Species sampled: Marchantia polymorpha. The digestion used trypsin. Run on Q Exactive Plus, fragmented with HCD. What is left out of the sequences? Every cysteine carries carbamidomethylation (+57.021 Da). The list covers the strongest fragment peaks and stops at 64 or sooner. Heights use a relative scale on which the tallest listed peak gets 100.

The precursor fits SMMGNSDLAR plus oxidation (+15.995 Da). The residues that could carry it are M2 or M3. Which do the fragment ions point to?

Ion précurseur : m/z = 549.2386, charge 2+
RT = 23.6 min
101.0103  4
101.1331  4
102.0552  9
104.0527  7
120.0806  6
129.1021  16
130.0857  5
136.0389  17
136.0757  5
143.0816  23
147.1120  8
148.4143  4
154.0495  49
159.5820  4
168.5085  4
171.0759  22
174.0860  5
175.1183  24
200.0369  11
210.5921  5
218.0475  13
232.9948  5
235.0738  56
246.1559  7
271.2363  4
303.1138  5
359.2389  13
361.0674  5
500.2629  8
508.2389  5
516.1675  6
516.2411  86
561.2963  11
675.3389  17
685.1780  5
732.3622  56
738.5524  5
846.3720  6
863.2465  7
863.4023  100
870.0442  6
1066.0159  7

Compatible with b2 at 235.0738 and y8 at 863.4023: M2. Not compatible: M3. Assigned site M2: SM(ox)MGNSDLAR.

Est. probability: 0.99
Annotation: 104.0527 is imm(M) | 171.0759 is b2-64 | 175.1183 is y1 | 235.0738 is b2 | 246.1559 is y2 | 303.1138 is int. MGN | 359.2389 is y3 | 561.2963 is y5 | 675.3389 is y6 | 732.3622 is y7 | 846.3720 is y8-17 | 863.4023 is y8